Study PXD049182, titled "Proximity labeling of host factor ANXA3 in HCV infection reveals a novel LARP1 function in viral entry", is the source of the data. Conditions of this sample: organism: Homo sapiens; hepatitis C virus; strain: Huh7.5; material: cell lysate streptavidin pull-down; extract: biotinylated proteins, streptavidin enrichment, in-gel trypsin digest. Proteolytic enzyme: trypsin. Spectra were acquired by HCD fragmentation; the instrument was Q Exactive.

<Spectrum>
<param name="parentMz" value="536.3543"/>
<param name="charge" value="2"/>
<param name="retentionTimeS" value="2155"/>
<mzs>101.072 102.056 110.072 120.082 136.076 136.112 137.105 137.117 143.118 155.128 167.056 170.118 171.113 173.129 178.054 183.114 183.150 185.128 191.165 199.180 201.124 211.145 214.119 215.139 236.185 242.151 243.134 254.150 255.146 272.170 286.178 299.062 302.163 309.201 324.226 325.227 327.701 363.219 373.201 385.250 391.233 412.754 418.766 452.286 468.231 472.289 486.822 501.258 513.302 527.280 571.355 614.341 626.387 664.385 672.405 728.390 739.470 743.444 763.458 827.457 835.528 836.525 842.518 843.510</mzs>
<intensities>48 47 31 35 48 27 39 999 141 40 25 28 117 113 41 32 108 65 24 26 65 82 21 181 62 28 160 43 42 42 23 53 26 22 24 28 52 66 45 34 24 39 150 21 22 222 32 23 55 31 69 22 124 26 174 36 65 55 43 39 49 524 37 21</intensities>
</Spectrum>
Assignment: VK(+8.01)PLLQVTR(+10.01) [99%]
Modifications: a heavy SILAC label on K2 and a heavy SILAC label on R9 | Calculated mass: 1070.6931 Da | Precursor mass error: +0.9 ppm | Explained intensity: 24% | Bond coverage: 7 of 8 | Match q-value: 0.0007 | Residues whose order the peaks leave open: Q6-V7
Labelled peaks:
y7+ 836.525
y7++ 418.766
y5+ 626.387
y1+ 185.128
y6+ 739.470
b2+ 236.185
y4+ 513.302
imm. Q 101.072
y8++ 486.822
internal PLL 324.226
y2+ 286.178
internal PLLQ 452.286